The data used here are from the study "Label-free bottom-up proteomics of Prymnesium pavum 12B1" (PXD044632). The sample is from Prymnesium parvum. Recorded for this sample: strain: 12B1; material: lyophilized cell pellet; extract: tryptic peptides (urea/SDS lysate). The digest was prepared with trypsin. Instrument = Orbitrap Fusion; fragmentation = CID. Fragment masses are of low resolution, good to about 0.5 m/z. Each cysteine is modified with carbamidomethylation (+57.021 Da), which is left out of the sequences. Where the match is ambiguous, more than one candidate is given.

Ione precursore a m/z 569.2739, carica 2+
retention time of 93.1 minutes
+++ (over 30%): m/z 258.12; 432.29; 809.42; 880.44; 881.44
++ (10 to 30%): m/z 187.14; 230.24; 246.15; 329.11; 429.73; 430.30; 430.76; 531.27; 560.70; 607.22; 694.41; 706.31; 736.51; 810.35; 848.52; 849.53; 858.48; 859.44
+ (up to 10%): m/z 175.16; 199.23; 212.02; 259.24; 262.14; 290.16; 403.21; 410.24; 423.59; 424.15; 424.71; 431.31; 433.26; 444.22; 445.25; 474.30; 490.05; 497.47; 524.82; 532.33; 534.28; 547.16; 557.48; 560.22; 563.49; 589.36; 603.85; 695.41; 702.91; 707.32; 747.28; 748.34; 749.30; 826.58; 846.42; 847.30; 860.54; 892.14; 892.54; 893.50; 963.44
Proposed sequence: AWADYVWAR (99%)
Mods: none; Calculated monoisotopic mass: 1136.5403 Da; Intensity explained: 60%; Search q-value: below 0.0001; Protein match: NADH dehydrogenase [ubiquinone] 1 alpha subcomplex subunit 7 (AB1Y20_020579, A0AB34JUZ7); Protein positions: 5-13; Observed mass: 1136.533 Da; Order not shown by the fragments: A1-W2
What each peak is:
  880.44 y7
  258.12 b2
  881.44 y7 iso1
  432.29 y3
  809.42 y6
  706.31 b6
  531.27 y4
  607.22 b5
  810.35 y6 iso1
  230.24 a2
  694.41 y5
  246.15 y2
  329.11 b3
  560.22 prec-H2O²⁺
  532.33 y4 iso1
  444.22 b4
  963.44 b8
  707.32 b6 iso1
  433.26 y3 iso1
  892.54 b7
  175.16 y1
  695.41 y5 iso1
  445.25 b4 iso1